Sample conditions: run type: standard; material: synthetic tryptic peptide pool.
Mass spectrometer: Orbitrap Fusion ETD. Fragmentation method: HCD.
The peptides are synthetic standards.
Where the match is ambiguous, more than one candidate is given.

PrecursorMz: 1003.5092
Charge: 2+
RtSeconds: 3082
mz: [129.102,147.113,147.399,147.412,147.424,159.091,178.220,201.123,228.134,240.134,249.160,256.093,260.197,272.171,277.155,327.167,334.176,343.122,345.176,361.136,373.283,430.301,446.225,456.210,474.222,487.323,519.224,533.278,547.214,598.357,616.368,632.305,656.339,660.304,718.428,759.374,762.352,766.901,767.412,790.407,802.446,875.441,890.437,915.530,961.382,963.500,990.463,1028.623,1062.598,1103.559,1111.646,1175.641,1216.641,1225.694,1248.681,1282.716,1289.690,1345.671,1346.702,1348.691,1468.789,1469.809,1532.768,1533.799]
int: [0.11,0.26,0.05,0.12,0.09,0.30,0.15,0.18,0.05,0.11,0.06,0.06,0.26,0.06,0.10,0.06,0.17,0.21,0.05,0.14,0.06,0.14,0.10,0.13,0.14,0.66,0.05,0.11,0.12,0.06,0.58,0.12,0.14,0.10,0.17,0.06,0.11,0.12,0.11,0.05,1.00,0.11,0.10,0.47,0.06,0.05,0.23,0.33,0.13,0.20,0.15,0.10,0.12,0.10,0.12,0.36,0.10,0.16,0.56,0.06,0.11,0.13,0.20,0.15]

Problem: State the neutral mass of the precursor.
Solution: The expression (m/z − 1.00728) × 2 evaluates to 2005.004 Da.

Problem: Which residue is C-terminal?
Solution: That is lysine (K).

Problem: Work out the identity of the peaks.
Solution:
m/z 129.102: y1-H2O
m/z 147.113: y1
m/z 159.091: immonium W
m/z 201.123: b2
m/z 228.134: internal GGL
m/z 240.134: b3-H2O
m/z 260.197: y2
m/z 327.167: b4-H2O
m/z 345.176: b4
m/z 361.136: internal SGSE
m/z 373.283: y3
m/z 430.301: y4
m/z 446.225: a5
m/z 456.210: b5-H2O
m/z 474.222: b5
m/z 487.323: y5
m/z 598.357: y6-H2O
m/z 616.368: y6
m/z 632.305: a6
m/z 660.304: b6
m/z 766.901: y13 2+
m/z 767.412: y13 2+ isotope
m/z 802.446: y7
m/z 915.530: y8
m/z 961.382: b9-NH3
m/z 1028.623: y9
m/z 1111.646: y10-CH4SO
m/z 1175.641: y10
m/z 1225.694: y11-CH4SO
m/z 1282.716: y12-CH4SO
m/z 1289.690: y11
m/z 1346.702: y12
m/z 1468.789: y13-CH4SO
m/z 1469.809: y13-CH4SO isotope
m/z 1532.768: y13

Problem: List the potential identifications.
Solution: LSGSEWGNM(+15.99)LLWEGGLIK, probability 99%

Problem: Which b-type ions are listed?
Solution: b2, b4, b5 and b6.

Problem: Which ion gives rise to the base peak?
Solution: The peak at m/z 802.446 belongs to y7, i.e. the last 7 residues (WEGGLIK), charge 1+.